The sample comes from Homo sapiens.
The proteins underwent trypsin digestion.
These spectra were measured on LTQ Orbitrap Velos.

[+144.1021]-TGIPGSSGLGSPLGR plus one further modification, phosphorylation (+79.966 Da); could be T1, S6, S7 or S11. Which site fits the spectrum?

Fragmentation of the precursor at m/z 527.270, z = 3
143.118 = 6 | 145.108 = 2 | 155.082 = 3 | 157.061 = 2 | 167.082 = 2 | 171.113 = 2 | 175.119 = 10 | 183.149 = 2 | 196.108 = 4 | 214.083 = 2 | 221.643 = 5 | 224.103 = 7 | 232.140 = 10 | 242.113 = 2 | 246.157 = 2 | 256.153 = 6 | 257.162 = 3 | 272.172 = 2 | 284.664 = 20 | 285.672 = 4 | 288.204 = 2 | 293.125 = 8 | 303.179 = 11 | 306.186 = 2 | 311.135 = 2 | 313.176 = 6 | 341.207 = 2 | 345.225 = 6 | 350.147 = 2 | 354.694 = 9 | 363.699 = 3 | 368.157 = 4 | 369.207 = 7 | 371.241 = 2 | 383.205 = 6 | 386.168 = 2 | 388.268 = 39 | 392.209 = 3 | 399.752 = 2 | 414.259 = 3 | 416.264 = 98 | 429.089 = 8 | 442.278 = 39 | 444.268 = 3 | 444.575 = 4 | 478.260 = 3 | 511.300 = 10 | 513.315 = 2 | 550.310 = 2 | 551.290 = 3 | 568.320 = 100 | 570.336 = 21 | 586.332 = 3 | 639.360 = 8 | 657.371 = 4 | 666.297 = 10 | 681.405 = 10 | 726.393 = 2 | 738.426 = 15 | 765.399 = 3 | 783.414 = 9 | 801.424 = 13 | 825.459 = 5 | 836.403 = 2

The modification lies on S11, hence [+144.1021]-TGIPGSSGLGS[+79.9663]PLGR. Checked against y(6) at 666.297, b(8) at 801.424 and y(8) at 836.403: S11 fits, no fit for S7. There is a fit between b(6) at 657.371, y(6) at 666.297 and b(8) at 801.424 and S11, and none between b(6) at 657.371, y(6) at 666.297 and b(8) at 801.424 and S6. Agreement with b(3) at 416.264, b(5) at 570.336 and b(8) at 801.424 is found for S11 but not for T1.

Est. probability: 99%
Fragment ions: 143.118 internal GI-CO; 145.108 whole tag; 155.082 internal PG; 171.113 internal GI; 175.119 y(1); 221.643 y(4)^2+; 224.103 internal PGS-H2O; 232.140 y(2); 242.113 internal PGS; 246.157 b(1); 256.153 y(5)-H3PO4^2+; 284.664 y(6)-H3PO4^2+; 303.179 b(2); 341.207 y(7)-H3PO4^2+; 345.225 y(3); 386.168 internal PGSSG; 388.268 a(3); 416.264 b(3); 442.278 y(4); 511.300 y(5)-H3PO4; 513.315 b(4); 568.320 y(6)-H3PO4; 570.336 b(5); 639.360 b(6)-H2O; 657.371 b(6); 666.297 y(6); 681.405 y(7)-H3PO4; 726.393 b(7)-H2O; 738.426 y(8)-H3PO4; 783.414 b(8)-H2O; 801.424 b(8); 825.459 y(9)-H3PO4; 836.403 y(8)